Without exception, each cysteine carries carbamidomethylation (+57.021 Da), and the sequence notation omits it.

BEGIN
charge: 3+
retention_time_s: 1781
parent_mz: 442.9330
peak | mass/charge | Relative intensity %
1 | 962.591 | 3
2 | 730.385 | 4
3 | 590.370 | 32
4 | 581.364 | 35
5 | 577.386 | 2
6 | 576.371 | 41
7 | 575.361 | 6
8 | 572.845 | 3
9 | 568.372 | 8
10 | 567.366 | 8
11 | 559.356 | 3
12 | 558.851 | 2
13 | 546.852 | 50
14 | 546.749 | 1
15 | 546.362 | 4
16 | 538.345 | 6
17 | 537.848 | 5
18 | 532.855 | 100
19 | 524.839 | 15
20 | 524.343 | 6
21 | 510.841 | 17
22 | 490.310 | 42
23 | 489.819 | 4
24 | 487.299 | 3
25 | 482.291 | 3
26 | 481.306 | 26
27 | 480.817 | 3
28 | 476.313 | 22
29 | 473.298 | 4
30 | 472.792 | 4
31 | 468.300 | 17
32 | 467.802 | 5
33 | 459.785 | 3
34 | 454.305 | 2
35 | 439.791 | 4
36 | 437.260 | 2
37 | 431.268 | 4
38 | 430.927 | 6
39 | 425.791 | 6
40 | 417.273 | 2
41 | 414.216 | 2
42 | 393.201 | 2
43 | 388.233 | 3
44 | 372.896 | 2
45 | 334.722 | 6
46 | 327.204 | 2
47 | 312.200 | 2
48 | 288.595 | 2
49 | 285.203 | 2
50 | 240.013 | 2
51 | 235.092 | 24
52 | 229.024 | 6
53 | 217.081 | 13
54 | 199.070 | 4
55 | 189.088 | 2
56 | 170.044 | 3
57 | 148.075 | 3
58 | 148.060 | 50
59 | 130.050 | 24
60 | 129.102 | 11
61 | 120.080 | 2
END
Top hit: KRLNRPLTLSE [99%]
Mods: none
Calculated mass: 1325.7779 Da
Error: -0.6 ppm
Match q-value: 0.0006
Protein match: Aconitate hydratase, mitochondrial (ACO2, Q99798)
Taxon: Homo sapiens
Observed mass: 1325.777 Da
Order not shown by the fragments: K1-R2, L3-R5, P6-L7
Peak labels:
130.050: y1-18
148.060: y1
217.081: y2-18
235.092: y2
285.203: b2
334.722: b5^2
431.268: b7-17^2
437.260: p-17^3
439.791: b7^2
481.306: b8-18^2
490.310: b8^2
537.848: b9-18^2
538.345: b9-17^2
546.852: b9^2
581.364: b10-18^2
590.370: b10^2
962.591: b8-17

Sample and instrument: This sample is of Homo sapiens origin. Conditions of this sample: material: frontal cortex; clinical group: Alzheimer's disease. For digestion, Lys-N was used. Setup: Orbitrap Eclipse, HCD.